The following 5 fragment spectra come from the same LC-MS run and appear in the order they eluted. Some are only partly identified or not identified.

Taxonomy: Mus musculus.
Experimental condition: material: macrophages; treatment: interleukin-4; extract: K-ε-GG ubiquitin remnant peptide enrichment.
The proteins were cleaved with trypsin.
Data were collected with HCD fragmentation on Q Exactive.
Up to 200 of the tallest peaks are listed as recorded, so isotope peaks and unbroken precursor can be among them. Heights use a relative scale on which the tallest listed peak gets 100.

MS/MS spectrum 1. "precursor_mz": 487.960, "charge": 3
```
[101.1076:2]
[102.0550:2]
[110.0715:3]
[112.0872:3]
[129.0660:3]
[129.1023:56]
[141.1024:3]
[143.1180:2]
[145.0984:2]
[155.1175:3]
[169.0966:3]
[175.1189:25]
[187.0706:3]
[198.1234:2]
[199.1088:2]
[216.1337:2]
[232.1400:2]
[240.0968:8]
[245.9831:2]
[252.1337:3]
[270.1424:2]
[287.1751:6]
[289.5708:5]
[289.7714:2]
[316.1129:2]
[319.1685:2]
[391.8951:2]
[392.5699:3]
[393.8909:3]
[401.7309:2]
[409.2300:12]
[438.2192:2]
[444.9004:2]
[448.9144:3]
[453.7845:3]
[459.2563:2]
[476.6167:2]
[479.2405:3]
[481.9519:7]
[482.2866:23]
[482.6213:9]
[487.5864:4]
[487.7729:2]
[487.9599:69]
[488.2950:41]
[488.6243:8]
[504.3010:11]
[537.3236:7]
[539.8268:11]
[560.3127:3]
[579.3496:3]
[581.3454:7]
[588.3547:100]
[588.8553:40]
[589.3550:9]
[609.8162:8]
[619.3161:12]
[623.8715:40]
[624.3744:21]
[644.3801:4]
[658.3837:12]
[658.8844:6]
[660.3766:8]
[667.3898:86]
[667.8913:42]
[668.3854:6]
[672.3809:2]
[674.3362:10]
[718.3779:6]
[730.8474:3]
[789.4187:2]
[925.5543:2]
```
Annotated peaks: nothing assigned
Assignment: unassigned
Neutral mass: 1460.858 Da

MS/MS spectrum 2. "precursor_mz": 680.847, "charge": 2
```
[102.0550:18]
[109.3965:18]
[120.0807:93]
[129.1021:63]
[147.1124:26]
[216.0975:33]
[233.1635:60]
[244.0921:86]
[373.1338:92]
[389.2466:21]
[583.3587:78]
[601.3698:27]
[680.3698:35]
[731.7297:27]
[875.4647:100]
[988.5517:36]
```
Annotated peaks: 147.1124 -> y1 +K, 389.2466 -> y2 +K(gg), 875.4647 -> y6, 988.5517 -> y7 +L, 244.0921 -> b2 +NE, 373.1338 -> b3 +E, 129.1021 -> y1-H2O, 216.0975 -> a2, 102.0550 -> E immonium
Assignment: NEELAQTWK(gg)K
Probability correct: 0.90
Share of listed intensity explained: 58% | Backbone bonds with an ion: 5 of 9 | Organism: Mus musculus | Neutral mass: 1359.679 Da

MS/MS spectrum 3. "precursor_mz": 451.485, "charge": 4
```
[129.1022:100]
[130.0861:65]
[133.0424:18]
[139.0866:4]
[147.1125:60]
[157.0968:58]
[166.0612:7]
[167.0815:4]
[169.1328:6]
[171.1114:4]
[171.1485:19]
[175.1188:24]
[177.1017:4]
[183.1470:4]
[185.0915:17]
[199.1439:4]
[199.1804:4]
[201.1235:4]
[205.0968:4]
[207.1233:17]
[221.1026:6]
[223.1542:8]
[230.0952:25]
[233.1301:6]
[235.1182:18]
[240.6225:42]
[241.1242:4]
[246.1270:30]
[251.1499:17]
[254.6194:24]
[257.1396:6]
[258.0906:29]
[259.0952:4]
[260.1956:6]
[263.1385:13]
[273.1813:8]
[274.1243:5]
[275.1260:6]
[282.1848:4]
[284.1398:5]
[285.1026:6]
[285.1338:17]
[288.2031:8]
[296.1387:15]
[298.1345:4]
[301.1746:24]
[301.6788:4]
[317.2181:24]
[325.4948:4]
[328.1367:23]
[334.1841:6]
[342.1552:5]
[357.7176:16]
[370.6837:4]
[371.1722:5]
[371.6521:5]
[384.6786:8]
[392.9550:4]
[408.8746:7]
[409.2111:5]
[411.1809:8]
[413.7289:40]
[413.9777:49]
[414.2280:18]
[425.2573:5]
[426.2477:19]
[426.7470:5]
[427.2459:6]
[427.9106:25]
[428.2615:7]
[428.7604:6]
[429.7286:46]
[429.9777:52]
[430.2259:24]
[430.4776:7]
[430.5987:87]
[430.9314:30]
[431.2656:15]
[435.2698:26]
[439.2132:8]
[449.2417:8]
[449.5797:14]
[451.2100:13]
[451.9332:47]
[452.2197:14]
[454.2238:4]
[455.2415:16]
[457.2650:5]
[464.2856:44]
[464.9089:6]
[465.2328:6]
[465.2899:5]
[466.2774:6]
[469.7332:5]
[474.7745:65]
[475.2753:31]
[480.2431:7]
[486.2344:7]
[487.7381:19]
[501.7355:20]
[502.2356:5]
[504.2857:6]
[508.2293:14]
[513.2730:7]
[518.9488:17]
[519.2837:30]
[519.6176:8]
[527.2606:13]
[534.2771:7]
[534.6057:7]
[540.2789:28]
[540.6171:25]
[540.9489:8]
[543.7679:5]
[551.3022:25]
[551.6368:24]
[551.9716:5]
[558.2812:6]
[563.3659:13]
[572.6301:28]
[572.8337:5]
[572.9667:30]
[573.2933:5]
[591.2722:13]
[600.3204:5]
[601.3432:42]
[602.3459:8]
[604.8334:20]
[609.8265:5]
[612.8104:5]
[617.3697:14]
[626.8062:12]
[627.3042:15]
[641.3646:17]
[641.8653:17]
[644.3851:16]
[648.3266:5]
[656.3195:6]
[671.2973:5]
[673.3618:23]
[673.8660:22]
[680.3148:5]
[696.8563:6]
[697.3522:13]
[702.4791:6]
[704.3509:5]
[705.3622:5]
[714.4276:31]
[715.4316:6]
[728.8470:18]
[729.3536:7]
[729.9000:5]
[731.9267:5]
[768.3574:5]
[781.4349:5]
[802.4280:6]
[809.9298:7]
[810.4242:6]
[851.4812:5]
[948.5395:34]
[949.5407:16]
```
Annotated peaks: nothing assigned
Assignment: none found
Neutral mass: 1801.911 Da

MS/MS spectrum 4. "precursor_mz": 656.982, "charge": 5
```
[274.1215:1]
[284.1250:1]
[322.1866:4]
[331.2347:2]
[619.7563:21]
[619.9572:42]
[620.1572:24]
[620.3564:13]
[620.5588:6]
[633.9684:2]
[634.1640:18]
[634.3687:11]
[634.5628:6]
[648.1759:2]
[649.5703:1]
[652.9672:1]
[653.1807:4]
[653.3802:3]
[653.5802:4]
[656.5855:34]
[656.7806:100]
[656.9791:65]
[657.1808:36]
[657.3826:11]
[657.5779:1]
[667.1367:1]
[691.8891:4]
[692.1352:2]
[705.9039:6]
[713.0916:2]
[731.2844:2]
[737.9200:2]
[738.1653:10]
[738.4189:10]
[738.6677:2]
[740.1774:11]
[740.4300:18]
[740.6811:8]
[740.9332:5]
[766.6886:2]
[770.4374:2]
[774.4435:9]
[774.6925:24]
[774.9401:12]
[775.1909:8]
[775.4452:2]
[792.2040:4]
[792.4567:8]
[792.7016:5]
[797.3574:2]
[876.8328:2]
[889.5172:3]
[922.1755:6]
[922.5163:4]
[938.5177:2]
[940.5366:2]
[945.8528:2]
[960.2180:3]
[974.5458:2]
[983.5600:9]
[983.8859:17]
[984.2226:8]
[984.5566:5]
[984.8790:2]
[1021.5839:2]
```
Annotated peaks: nothing assigned
Assignment: no confident match
Neutral mass: 3279.874 Da

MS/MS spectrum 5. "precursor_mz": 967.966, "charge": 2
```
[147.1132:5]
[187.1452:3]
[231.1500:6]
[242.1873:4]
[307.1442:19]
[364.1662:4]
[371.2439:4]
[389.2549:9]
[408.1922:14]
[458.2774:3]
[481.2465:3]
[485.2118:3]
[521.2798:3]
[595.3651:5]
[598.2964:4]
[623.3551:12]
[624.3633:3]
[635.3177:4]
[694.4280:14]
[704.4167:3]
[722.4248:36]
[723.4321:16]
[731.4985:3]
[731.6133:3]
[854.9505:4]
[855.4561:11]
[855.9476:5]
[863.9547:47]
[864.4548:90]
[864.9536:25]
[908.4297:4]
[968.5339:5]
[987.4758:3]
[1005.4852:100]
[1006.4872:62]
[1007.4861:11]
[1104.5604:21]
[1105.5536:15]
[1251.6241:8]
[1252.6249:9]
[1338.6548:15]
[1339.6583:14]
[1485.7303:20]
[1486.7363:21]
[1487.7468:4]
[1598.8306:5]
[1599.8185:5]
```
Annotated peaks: nothing assigned
Assignment: no reliable match
Neutral mass: 1933.917 Da